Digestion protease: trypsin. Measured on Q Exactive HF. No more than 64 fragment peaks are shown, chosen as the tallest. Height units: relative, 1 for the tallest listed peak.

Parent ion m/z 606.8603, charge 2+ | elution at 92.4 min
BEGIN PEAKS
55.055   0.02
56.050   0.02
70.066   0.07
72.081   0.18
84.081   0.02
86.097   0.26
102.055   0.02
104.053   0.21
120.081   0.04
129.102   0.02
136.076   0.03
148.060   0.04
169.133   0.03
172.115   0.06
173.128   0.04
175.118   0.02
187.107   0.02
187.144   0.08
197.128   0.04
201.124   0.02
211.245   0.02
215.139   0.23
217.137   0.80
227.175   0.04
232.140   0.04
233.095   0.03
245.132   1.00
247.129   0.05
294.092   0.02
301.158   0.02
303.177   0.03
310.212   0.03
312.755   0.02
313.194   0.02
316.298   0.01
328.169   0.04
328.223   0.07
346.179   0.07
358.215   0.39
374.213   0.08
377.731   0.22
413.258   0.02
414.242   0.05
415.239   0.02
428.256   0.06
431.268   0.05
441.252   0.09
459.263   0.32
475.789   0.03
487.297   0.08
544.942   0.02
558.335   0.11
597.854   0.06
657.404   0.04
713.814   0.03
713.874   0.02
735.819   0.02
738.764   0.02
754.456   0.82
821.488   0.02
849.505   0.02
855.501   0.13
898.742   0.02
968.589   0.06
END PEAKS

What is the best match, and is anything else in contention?
  MLLTPVAIAAGR | firm

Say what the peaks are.
ion	m/z
imm P	70.066
imm V	72.081
imm L/I	86.097
imm M	104.053
int. PV-CO	169.133
y1	175.118
int. LT-CO	187.144
int. PV	197.128
int. LT	215.139
a2	217.137
int. LL	227.175
y2	232.140
b2	245.132
y3	303.177
int. LLT-H2O	310.212
int. LLT	328.223
b3	358.215
y4	374.213
y8(2+)	377.731
y9(2+)	428.256
a4	431.268
b4-H2O	441.252
b4	459.263
y10-H2O(2+)	475.789
y5	487.297
y6	558.335
parent-H2O(2+)	597.854
y7	657.404
y8	754.456
b8-H2O	821.488
y9	855.501
y10	968.589